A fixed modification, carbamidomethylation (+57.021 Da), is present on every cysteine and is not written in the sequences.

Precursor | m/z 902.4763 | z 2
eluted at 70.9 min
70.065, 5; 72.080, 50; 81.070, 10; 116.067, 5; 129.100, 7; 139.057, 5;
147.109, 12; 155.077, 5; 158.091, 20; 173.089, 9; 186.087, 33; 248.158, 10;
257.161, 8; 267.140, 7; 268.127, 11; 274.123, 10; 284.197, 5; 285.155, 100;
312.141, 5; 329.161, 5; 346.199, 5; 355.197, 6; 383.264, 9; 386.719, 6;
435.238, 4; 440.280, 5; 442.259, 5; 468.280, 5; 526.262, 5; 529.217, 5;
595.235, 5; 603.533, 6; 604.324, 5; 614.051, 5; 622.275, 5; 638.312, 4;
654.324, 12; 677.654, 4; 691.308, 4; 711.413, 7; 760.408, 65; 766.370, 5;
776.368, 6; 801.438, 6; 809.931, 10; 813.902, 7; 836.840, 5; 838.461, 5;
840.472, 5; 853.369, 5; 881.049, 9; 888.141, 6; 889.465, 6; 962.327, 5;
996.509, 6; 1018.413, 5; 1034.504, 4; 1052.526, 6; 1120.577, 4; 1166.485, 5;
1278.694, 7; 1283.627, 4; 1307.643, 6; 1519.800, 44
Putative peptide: NAVPGSILYLDGNLETK
Est. probability: 99%
Modified residues: none
Calculated monoisotopic mass: 1802.9414 Da
Precursor error: -1.9 ppm
Explained intensity: 61%
Protein: Single-stranded DNA-binding protein (L484_022283, W9SGS7)
Position in protein: 162-178
Fragment assignments: y_2 = 248.158; y_5 = 604.324; y_7 = 776.368; y_8 = 889.465; y_9 = 1052.526; y_11 = 1278.694; y_14 = 1519.800; y_14 2+ = 760.408; y_15 2+ = 809.931; b_2 = 186.087; b_3 = 285.155; b_6 = 526.262; y_9-H2O = 1034.504; b_3-NH3 = 268.127; a_2 = 158.091; a_3 = 257.161; int PGSI = 355.197; int PGSIL = 468.280; imm P = 70.065; imm V = 72.080

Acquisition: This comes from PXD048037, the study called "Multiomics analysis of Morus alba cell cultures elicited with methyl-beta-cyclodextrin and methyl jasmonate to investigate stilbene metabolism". Material from Morus alba was analysed. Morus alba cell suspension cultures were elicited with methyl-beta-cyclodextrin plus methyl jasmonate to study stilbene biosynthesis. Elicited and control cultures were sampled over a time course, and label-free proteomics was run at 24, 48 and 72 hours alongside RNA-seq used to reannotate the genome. Conditions of this sample: material: suspension culture cells; extract: total protein, phenol extraction, tryptic digest. The proteins were cleaved with trypsin. The spectra come from 6550 iFunnel Q-TOF LC/MS, and fragmentation was by CID.